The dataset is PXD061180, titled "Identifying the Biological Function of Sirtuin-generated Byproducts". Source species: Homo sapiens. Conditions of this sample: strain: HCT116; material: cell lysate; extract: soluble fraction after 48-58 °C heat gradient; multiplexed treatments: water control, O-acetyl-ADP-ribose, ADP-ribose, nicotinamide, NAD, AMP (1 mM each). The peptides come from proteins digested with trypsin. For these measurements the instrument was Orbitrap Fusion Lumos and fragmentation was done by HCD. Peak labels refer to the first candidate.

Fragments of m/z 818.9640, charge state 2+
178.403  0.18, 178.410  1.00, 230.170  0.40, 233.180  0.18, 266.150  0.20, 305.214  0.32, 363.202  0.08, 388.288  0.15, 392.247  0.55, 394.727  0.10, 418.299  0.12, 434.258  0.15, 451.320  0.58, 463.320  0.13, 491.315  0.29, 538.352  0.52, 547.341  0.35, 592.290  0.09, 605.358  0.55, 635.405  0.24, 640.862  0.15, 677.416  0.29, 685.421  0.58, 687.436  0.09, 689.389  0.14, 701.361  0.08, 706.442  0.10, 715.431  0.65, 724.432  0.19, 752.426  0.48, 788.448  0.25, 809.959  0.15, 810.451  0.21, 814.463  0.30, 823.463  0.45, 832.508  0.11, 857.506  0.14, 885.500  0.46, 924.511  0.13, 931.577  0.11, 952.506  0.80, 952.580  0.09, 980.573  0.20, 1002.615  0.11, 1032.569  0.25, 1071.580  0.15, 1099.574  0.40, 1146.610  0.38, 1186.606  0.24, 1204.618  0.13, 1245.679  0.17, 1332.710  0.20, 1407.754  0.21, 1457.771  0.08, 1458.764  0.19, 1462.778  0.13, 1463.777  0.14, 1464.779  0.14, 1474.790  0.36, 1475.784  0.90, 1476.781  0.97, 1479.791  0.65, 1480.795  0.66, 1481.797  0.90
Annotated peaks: 451.320 is y1 | 538.352 is y2 | 685.421 is y3 | 814.463 is y4 | 885.500 is y5 | 1032.569 is y6 | 1146.610 is y7 | 1245.679 is y8 | 392.247 is b1 | 491.315 is b2 | 605.358 is b3 | 752.426 is b4 | 823.463 is b5 | 952.506 is b6 | 1099.574 is b7 | 1186.606 is b8 | 463.320 is a2 | 724.432 is a4 | 924.511 is a6 | 1071.580 is a7 | 809.959 is parent-H2O^2+ | 810.451 is parent-NH3^2+ | 305.214 is whole tag
Interpretation: (+304.21)-SVNFAEFSK(+304.21) (confidence 99%)
Mods: a TMTpro tag on the N-terminus and a TMTpro tag on K9
Precursor error: +1.0 ppm
Backbone bonds with an ion: 8 of 8
From protein: High mobility group protein B2 (HMGB2, P26583)
Organism: Homo sapiens
Observed mass: 1635.913 Da
Order not fixed by the main ion series: none